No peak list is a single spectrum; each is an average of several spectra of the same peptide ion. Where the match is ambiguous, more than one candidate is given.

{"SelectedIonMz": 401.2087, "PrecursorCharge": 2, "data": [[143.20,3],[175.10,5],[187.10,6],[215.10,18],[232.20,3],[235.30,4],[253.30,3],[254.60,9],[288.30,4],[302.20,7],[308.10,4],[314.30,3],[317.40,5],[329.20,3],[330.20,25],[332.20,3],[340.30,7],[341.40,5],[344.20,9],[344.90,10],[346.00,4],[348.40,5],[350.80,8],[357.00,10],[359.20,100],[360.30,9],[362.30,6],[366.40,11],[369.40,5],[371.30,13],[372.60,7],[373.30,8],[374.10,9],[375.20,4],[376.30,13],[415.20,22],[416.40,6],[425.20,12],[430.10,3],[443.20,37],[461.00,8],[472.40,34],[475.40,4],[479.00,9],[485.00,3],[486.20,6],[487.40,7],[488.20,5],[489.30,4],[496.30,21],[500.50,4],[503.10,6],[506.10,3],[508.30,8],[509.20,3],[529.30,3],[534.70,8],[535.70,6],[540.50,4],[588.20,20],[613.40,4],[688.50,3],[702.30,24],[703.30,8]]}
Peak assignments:
m/z 175.10: y1
m/z 359.20: y3
m/z 472.40: y4
m/z 702.30: y6
m/z 215.10: b2
m/z 330.20: b3
m/z 443.20: b4
m/z 425.20: b4-H2O
m/z 187.10: a2
m/z 302.20: a3
m/z 415.20: a4
m/z 360.30: y3 isotope
m/z 703.30: y6 isotope
Candidate sequences: {"VDDLPSR": "confident"}
Mods: none
Intensity explained: 48%
Bonds covered: 5 of 6
Protein: Crossover junction endodeoxyribonuclease RuvC (ruvC, P0A814)
Protein positions: 38-44
Species: Escherichia coli
Residues whose order the peaks leave open: P5-S6

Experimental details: Sample source (organism): Escherichia coli. Fragmentation technique: CID. Fragments were measured at unit resolution, so match them within 0.5 m/z.